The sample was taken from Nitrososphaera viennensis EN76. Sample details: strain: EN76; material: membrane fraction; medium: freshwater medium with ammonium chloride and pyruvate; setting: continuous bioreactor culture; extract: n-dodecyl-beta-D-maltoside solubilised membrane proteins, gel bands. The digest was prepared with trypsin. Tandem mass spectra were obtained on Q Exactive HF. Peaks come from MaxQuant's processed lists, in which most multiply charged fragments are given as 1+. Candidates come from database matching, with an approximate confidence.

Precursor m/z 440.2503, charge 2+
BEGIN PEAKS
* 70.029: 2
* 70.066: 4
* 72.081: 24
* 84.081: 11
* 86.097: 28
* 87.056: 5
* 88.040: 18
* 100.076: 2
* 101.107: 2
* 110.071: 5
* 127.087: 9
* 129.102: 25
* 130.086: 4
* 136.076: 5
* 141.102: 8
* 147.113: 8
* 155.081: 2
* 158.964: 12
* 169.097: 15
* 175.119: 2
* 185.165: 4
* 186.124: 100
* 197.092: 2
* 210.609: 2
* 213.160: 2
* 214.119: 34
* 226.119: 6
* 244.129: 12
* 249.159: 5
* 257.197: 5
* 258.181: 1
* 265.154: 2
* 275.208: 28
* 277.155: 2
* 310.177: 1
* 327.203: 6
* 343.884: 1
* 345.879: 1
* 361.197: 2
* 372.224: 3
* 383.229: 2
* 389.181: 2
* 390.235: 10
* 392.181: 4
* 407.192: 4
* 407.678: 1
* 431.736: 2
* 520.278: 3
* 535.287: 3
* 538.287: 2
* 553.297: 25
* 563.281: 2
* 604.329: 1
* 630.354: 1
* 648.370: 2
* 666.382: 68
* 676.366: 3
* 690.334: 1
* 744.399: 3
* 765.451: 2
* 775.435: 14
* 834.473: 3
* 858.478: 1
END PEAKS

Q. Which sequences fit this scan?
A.
  NVIYDKK | 99%

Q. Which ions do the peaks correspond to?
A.
imm. V: 72.081
imm. K-NH3: 84.081
imm. L/I: 86.097
a1: 87.056
imm. D: 88.040
imm. K: 101.107
y1-H2O: 129.102
y1-NH3: 130.086
imm. Y: 136.076
y1: 147.113
internal VI-CO: 185.165
a2: 186.124
b2-NH3: 197.092
internal VI: 213.160
b2: 214.119
internal DK: 244.129
y2-H2O: 257.197
y2-NH3: 258.181
y2: 275.208
y4²⁺: 277.155
b3-NH3: 310.177
b3: 327.203
y3-H2O: 372.224
y6²⁺: 383.229
y3: 390.235
internal IYD: 392.181
internal YDK: 407.192
p-NH3²⁺: 431.736
internal IYDK: 520.278
y4-H2O: 535.287
y4: 553.297
y5-H2O: 648.370
y5: 666.382
y6: 765.451

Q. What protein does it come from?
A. Uncharacterized protein (NVIE_027290, A0A060HPE4), residues 387 to 393.

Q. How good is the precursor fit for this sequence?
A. theoretical_mz=440.2504; error=-0.1 ppm.

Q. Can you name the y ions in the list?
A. y1, y2, y3, y4, y5 and y6.